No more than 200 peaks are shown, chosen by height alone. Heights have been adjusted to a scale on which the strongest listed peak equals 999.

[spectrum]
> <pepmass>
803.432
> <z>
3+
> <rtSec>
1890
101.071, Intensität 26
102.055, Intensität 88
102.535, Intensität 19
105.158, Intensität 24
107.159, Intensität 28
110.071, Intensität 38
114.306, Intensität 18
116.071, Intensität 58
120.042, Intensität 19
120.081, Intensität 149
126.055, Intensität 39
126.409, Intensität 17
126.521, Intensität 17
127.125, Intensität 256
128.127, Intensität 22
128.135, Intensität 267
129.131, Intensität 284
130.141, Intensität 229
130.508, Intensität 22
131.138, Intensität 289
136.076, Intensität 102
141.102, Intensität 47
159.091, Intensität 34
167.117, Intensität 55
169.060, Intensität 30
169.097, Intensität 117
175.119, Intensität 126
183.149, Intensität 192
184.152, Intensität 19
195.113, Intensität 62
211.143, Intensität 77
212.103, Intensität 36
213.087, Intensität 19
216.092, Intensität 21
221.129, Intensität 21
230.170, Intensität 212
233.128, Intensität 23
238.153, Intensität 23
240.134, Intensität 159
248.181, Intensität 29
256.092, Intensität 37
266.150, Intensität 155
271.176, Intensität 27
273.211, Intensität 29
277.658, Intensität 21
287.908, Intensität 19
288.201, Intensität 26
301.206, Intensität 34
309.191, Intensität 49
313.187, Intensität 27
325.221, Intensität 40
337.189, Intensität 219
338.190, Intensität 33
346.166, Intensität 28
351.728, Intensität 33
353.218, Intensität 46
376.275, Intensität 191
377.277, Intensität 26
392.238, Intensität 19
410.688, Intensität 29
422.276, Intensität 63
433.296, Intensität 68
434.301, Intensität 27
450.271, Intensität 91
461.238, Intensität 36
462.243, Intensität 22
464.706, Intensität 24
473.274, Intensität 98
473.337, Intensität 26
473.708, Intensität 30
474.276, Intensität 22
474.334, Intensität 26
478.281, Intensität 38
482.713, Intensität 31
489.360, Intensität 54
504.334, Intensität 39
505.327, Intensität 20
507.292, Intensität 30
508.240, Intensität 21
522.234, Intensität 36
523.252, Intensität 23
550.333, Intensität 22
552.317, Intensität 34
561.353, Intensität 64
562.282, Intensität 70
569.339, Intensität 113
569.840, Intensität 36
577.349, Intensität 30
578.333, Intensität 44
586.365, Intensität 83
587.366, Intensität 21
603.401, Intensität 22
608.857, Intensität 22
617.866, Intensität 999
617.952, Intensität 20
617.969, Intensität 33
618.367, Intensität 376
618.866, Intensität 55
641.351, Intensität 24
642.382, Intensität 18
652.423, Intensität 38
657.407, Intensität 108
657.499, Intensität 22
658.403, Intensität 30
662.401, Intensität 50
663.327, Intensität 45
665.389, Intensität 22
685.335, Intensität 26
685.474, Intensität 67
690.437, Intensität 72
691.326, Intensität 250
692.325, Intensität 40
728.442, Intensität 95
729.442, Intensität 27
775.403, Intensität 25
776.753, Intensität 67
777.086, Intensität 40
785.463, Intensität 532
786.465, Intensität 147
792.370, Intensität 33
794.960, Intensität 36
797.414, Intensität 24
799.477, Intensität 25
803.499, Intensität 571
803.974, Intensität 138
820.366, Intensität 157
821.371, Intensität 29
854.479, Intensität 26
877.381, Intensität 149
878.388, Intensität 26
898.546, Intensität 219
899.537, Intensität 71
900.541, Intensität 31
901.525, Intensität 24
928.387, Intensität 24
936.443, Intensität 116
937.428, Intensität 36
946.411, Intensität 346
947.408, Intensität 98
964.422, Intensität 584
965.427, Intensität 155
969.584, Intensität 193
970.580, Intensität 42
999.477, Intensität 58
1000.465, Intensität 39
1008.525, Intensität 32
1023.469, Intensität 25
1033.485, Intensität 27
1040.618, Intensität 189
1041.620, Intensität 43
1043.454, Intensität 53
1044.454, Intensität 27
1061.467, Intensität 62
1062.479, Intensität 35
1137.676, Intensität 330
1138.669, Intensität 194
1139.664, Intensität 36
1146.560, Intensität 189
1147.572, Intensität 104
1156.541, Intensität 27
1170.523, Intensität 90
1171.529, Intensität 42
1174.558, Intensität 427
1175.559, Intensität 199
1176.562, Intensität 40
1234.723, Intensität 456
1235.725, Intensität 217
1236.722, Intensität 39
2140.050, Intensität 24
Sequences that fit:
1. (+229.16)-AC(+57.02)TEEGSPLPPAALGAALGQLR, 99%
Mods: a TMT 6/10/11-plex tag on the N-terminus and carbamidomethylation on C2; Formula: C101[13C]4H175N28[15N]O33S; Theoretical neutral mass: 2407.2732 Da; Bonds covered: 20 of 21; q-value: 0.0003; Taxon: Gallus gallus; Observed mass: 2407.274 Da; Stretches of unproven order: G19-Q20
What each peak is: immonium Q = 101.071; immonium E = 102.055; reporter ion = 127.125; reporter ion = 128.127; reporter ion = 128.135; reporter ion = 129.131; reporter ion = 130.141; reporter ion = 131.138; internal PA-CO = 141.102; internal PP-CO = 167.117; internal PA = 169.097; y1 = 175.119; internal PL-CO = 183.149; internal PL-CO isotope = 184.152; internal PP = 195.113; internal PL = 211.143; tag ion = 230.170; internal PAA = 240.134; internal PPA = 266.150; y2-NH3 = 271.176; a1 = 273.211; y2 = 288.201; b1 = 301.206; internal AALG = 313.187; internal PAAL = 353.218; internal PPAAL = 450.271; b2 = 461.238; b2 isotope = 462.243; y4 = 473.274; y4 isotope = 474.276; internal PPAALG = 507.292; b3 = 562.282; y12^2 = 569.339; y12^2 isotope = 569.840; y5 = 586.365; y5 isotope = 587.366; y13^2 = 617.866; y13^2 isotope = 618.367; y13^2 2nd isotope = 618.866; y6 = 657.407; a4 = 663.327; b4 = 691.326; b4 isotope = 692.325; y7 = 728.442; y7 isotope = 729.442; y8 = 785.463; y8 isotope = 786.465; a5 = 792.370; y17^2 = 794.960; precursor-H2O^3 = 797.414; b5 = 820.366; b5 isotope = 821.371; b6 = 877.381; b6 isotope = 878.388; y9 = 898.546; b7-H2O = 946.411; b7-H2O isotope = 947.408; b7 = 964.422; b7 isotope = 965.427; y10 = 969.584; y10 isotope = 970.580; a8 = 1033.485; y11 = 1040.618; y11 isotope = 1041.620; b8-H2O = 1043.454; b8-H2O isotope = 1044.454; b8 = 1061.467; b8 isotope = 1062.479; y12 = 1137.676; a9 = 1146.560; a9 isotope = 1147.572; b9-H2O = 1156.541; b9 = 1174.558; b9 isotope = 1175.559; b9 2nd isotope = 1176.562; y13 = 1234.723; y13 isotope = 1235.725; y13 2nd isotope = 1236.722

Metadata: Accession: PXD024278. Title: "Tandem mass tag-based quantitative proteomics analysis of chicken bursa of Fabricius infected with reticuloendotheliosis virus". Sample from Gallus gallus. The sample: strain: specific-pathogen-free chicken; material: bursa of Fabricius; fraction: 5. Proteolysis: trypsin. Acquired on Q Exactive Plus with HCD.